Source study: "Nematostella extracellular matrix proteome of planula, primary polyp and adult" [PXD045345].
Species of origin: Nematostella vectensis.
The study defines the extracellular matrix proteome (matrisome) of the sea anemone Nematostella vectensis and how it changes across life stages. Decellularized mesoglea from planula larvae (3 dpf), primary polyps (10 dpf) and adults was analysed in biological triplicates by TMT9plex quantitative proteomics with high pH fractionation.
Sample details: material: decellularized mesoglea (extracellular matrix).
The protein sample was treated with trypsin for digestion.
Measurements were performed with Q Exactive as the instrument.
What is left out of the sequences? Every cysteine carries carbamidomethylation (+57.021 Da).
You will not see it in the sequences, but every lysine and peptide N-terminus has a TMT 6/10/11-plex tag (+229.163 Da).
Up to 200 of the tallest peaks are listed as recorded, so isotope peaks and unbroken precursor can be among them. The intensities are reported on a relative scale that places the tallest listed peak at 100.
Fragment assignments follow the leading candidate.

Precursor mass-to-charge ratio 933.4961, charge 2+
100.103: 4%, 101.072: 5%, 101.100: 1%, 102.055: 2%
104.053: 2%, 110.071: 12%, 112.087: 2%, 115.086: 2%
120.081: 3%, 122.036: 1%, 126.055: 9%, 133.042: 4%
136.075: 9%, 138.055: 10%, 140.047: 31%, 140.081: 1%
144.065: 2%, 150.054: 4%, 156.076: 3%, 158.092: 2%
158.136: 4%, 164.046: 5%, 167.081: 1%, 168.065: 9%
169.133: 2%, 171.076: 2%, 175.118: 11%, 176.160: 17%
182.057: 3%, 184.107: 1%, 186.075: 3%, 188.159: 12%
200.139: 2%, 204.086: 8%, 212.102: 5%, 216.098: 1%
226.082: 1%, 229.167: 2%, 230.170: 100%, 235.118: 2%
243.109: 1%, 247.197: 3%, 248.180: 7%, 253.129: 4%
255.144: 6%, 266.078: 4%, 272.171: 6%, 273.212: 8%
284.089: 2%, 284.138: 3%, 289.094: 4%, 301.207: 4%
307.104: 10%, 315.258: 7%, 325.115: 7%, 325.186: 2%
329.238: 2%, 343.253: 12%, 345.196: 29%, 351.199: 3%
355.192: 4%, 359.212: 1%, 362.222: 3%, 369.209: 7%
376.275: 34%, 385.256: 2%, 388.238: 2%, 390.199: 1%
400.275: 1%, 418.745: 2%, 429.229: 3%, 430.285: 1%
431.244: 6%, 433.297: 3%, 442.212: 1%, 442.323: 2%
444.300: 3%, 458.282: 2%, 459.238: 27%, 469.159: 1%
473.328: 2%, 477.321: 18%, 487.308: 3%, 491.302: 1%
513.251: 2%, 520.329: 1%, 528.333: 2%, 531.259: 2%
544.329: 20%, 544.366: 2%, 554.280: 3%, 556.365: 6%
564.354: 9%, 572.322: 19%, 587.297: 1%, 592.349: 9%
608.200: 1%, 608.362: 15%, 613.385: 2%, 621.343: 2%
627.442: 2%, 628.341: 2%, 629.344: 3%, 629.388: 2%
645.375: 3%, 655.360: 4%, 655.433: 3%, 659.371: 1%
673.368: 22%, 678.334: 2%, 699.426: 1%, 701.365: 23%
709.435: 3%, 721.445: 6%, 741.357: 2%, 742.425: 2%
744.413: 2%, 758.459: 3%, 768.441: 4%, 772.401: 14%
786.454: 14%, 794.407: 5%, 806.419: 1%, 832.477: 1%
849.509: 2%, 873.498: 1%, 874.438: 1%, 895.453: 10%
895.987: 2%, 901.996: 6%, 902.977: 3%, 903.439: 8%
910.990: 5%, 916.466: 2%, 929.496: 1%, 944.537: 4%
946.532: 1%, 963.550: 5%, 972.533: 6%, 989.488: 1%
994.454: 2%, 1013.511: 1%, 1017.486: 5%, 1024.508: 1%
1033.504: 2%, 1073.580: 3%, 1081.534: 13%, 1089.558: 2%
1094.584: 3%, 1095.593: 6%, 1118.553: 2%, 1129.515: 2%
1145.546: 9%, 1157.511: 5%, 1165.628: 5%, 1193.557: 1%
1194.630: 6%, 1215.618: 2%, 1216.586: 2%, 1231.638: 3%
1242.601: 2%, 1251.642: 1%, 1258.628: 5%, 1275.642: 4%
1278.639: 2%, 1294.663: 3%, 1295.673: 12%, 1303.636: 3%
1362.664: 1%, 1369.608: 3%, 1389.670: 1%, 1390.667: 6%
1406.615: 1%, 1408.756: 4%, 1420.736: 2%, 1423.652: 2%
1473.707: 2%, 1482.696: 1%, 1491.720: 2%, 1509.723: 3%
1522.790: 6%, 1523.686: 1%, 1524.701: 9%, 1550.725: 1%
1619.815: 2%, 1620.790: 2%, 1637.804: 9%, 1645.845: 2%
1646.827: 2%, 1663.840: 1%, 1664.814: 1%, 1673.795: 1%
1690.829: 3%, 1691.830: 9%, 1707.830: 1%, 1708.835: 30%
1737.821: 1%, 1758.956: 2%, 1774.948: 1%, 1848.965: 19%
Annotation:
376.275,y_1
477.321,y_2
608.362,y_3
721.445,y_4
849.509,y_5
963.550,y_6
1094.584,y_7
1165.628,y_8
1294.663,y_9
345.196,b_1
459.238,b_2
572.322,b_3
701.365,b_4
772.401,b_5
903.439,b_6
1017.486,b_7
1145.546,b_8
1258.628,b_9
1389.670,b_10
832.477,y_5-NH3
442.212,b_2-NH3
431.244,a_2
544.329,a_3
673.368,a_4
989.488,a_7
101.072,imm Q
102.055,imm E
104.053,imm M
230.170,intact tag
Peptide: DNIEAMNQLMTK
P(correct): 99%
Modified residues: only the fixed ones
Elemental formula: C73[13C]8H138N18[15N]2O25S2
Calculated monoisotopic mass: 1864.9793 Da
Error: -0.9 ppm
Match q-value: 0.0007
Source protein: AAA+ ATPase domain-containing protein (NEMVEDRAFT_v1g159788, A7RKK0)
Measured neutral mass: 1864.978 Da